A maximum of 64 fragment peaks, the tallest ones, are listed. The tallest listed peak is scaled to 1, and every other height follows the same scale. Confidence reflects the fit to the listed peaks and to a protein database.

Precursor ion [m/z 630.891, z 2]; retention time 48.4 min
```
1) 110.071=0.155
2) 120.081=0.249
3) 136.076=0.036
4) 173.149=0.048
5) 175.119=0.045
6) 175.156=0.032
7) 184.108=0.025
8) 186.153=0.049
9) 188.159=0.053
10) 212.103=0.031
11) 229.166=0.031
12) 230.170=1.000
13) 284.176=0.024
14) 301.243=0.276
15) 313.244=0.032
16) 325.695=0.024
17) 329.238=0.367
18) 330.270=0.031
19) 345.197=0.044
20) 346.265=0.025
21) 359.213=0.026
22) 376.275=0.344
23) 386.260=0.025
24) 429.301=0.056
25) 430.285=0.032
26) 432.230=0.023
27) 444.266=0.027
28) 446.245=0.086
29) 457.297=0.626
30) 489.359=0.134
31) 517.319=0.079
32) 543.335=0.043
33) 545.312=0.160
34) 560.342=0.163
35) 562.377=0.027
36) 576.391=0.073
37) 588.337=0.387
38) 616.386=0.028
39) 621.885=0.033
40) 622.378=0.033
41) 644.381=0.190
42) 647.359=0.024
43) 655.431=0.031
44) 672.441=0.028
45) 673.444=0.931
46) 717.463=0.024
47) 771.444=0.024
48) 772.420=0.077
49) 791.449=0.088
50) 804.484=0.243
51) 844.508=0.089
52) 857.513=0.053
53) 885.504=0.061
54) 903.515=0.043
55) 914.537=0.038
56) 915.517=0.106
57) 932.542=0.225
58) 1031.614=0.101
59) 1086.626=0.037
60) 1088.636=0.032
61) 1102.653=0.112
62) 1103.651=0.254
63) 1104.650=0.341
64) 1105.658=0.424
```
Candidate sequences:
  [+229.1629]-VQMPSLK[+229.1629]: 99%
PTMs: a TMT 6/10/11-plex tag on the N-terminus and a TMT 6/10/11-plex tag on K7
Elemental formula: C51[13C]8H103N11[15N]2O14S
Matched intensity: 61%
Bond coverage: 6 of 6
Taxon: Mus musculus
Neutral mass: 1259.767 Da
Order not shown by the fragments: none
Ions assigned:
```
1) 110.071=0.155 none
2) 120.081=0.249 none
3) 136.076=0.036 none
4) 173.149=0.048 none
5) 175.119=0.045 none
6) 175.156=0.032 none
7) 184.108=0.025 none
8) 186.153=0.049 none
9) 188.159=0.053 none
10) 212.103=0.031 none
11) 229.166=0.031 none
12) 230.170=1.000 whole tag
13) 284.176=0.024 none
14) 301.243=0.276 a(1)
15) 313.244=0.032 none
16) 325.695=0.024 none
17) 329.238=0.367 b(1)
18) 330.270=0.031 none
19) 345.197=0.044 none
20) 346.265=0.025 none
21) 359.213=0.026 none
22) 376.275=0.344 y(1)
23) 386.260=0.025 none
24) 429.301=0.056 a(2)
25) 430.285=0.032 none
26) 432.230=0.023 none
27) 444.266=0.027 none
28) 446.245=0.086 none
29) 457.297=0.626 b(2)
30) 489.359=0.134 y(2)
31) 517.319=0.079 none
32) 543.335=0.043 none
33) 545.312=0.160 none
34) 560.342=0.163 a(3)
35) 562.377=0.027 none
36) 576.391=0.073 y(3)
37) 588.337=0.387 b(3)
38) 616.386=0.028 none
39) 621.885=0.033 prec-H2O 2+
40) 622.378=0.033 prec-NH3 2+
41) 644.381=0.190 none
42) 647.359=0.024 none
43) 655.431=0.031 y(4)-H2O
44) 672.441=0.028 none
45) 673.444=0.931 y(4)
46) 717.463=0.024 none
47) 771.444=0.024 none
48) 772.420=0.077 b(5)
49) 791.449=0.088 none
50) 804.484=0.243 y(5)
51) 844.508=0.089 none
52) 857.513=0.053 a(6)
53) 885.504=0.061 b(6)
54) 903.515=0.043 none
55) 914.537=0.038 y(6)-H2O
56) 915.517=0.106 y(6)-NH3
57) 932.542=0.225 y(6)
58) 1031.614=0.101 none
59) 1086.626=0.037 none
60) 1088.636=0.032 none
61) 1102.653=0.112 none
62) 1103.651=0.254 none
63) 1104.650=0.341 none
64) 1105.658=0.424 none
```

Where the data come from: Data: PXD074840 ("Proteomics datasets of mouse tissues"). The analysed material came from Mus musculus. Sample details: strain: C57BL/6N; sex: male and female mixed in TMT set. The digesting enzyme was trypsin. Data were collected with HCD fragmentation on Orbitrap Exploris 240.